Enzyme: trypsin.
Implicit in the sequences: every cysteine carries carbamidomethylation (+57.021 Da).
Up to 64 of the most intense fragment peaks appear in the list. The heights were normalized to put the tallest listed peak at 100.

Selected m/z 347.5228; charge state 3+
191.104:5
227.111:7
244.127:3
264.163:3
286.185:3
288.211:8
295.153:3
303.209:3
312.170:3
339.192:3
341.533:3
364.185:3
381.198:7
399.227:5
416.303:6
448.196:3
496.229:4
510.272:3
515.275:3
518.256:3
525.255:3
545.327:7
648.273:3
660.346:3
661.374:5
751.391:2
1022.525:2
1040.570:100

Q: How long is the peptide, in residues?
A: It has 8 residues.

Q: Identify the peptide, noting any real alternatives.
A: SRHDEIRK
Probability: 99%
Not ruled out: nothing close

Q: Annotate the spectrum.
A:
191.104 b3^2
227.111 b2-NH3
264.163 y4-H2O^2
286.185 y2-NH3
303.209 y2
341.533 precursor-H2O^3
364.185 b3-NH3
381.198 b3
399.227 y6^2
416.303 y3
496.229 b4
545.327 y4
660.346 y5
1040.570 precursor

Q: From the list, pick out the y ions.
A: y2, y3, y4, y5 and y6.

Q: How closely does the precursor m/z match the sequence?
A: m/z (calc) = 347.5247; error = -5.5 ppm.

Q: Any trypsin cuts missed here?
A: 2, C-terminal to R2 and R7.